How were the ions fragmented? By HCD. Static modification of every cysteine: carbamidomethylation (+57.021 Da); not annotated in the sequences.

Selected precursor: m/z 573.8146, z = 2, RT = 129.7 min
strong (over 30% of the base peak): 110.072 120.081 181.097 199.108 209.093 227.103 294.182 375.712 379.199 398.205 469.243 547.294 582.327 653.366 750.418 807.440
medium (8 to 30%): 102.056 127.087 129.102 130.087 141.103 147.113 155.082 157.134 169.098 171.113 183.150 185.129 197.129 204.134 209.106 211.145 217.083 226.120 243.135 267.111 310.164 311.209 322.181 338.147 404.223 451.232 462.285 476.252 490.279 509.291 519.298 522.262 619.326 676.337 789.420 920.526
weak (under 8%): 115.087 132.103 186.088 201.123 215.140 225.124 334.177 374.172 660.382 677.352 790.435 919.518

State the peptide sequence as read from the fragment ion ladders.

Precursor m/z 573.8146 at 2+ works out to 1145.615 Da neutral mass.

y-ion series, C-terminus onward, starting at 19.018 (water plus a proton):
y1 132.103: +113.085 = L/I
y3 398.205: +266.102 = a gap that fits E + H (order open)
y4 469.243: +71.038 = A
y5 582.327: +113.084 = L/I
y6 653.366: +71.039 = A
y7 750.418: +97.052 = P
y8 807.440: +57.022 = G
y9 920.526: +113.086 = L/I
Final y -> MH+: 226.10 = a gap that fits E + P (order open)

From these steps alone: {226.10}LGPALA{266.102}L. I and L are not distinguished.

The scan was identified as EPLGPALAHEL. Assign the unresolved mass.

EP weighs 226.095, for the gap of 226.10.
HE weighs 266.102, for the gap of 266.102.
The peptide's calculated mass is 1145.608 Da.

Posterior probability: 99%
Peak annotations:
132.10: y_1
398.21: y_3
469.24: y_4
582.33: y_5
653.37: y_6
750.42: y_7
375.71: y_7²⁺
807.44: y_8
404.22: y_8²⁺
920.53: y_9
509.29: y_10²⁺
227.10: b_2
243.14: y_2-H2O
451.23: y_4-H2O
209.09: b_2-H2O
322.18: b_3-H2O
379.20: b_4-H2O
476.25: b_5-H2O
547.29: b_6-H2O
102.06: a_1
199.11: a_2
127.09: internal GP-CO
141.10: internal PA-CO
155.08: internal GP
157.13: internal AL-CO
169.10: internal PA
171.11: internal LG
183.15: internal PL-CO
185.13: internal AL
209.11: internal AH
211.15: internal PL
226.12: internal GPA
267.11: internal HE
338.15: internal AHE
490.28: internal PALAH
619.33: internal PALAHE
110.07: imm(H)